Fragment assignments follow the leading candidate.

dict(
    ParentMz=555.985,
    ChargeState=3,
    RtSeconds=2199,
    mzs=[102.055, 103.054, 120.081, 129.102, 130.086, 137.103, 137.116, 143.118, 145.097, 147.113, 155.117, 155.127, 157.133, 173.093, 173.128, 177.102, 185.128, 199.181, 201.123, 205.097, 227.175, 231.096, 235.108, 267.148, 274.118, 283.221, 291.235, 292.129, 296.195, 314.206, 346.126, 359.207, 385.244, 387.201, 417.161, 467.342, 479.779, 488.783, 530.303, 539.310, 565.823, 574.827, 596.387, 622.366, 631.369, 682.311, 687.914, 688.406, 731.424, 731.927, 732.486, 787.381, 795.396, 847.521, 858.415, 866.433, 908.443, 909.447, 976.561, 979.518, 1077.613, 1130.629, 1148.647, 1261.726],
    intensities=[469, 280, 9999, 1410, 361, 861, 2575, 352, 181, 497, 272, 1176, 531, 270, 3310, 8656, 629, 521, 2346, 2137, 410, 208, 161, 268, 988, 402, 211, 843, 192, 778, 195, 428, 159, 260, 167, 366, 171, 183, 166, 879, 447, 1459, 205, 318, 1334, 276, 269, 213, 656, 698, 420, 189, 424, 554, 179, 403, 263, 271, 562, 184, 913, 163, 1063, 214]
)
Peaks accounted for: 274.118 is b2-18 | 292.129 is b2 | 387.201 is b3-18 | 479.779 is y8-18^2+ | 488.783 is y8^2+ | 530.303 is y9-18^2+ | 539.310 is y9^2+ | 565.823 is y10-18^2+ | 574.827 is y10^2+ | 622.366 is y11-18^2+ | 631.369 is y11^2+ | 687.914 is y12^2+ | 976.561 is y8 | 1077.613 is y9 | 1130.629 is y10-18 | 1148.647 is y10 | 1261.726 is y11
Ranking:
* QYILATGTYKPRVR - 0.90
Calculated mass: 1664.9362 Da; Order not fixed by the main ion series: Q1-Y2, G7-R14

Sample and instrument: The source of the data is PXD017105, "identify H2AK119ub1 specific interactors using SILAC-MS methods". The material is from Homo sapiens. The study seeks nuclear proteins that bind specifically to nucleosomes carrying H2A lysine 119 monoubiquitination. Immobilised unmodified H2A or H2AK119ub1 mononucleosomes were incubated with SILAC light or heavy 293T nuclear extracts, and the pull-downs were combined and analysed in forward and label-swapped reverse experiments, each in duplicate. Sample details: strain: HEK293T; material: nuclear extract pull-down; extract: mononucleosome pull-down, in-gel digest; bait: H2AK119ub1 mononucleosome and unmodified H2A mononucleosome mixed. The protein sample was treated with trypsin for digestion. Setup: Q Exactive, HCD.